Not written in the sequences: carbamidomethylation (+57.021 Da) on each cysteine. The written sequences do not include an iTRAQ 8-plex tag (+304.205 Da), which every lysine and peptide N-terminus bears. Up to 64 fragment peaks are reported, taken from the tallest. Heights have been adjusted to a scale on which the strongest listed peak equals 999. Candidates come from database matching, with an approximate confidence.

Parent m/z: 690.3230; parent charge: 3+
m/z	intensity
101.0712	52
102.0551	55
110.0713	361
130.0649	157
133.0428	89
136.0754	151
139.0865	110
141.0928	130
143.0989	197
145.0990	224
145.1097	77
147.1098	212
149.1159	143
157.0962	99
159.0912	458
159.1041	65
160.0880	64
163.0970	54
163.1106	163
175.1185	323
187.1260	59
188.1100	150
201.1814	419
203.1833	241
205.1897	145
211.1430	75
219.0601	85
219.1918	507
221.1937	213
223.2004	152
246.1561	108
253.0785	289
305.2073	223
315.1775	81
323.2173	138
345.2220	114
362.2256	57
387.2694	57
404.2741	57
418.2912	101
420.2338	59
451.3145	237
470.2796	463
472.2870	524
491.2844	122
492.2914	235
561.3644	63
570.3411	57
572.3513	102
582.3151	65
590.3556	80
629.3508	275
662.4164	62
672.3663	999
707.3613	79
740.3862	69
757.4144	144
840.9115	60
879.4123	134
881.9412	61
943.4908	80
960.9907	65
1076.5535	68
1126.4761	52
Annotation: 101.07 = Imm-Q, 110.07 = Imm-H, 133.04 = Imm-C(cam), 159.09 = Imm-W, 175.12 = y1, 246.16 = y2, 315.18 = y5++, 345.22 = y3, 491.28 = b1, 492.29 = y4, 629.35 = y5, 707.36 = b3, 740.39 = y6-NH3, 757.41 = y6, 879.41 = b5, 943.49 = y7, 1126.48 = b7
Leading candidate: WTDGDCSWQHFVAR - 99%
Modifications: only the fixed ones; Precursor neutral mass: 2067.947 Da; Order not fixed by the main ion series: T2-D3, G4-D5, C6-S7

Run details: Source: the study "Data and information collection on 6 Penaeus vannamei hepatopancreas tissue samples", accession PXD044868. Sample species: Penaeus vannamei. Sample conditions: material: hepatopancreas; treatment: white spot syndrome virus infection; time: 12 h post infection. Protease used: trypsin. Acquisition was done on Q Exactive HF.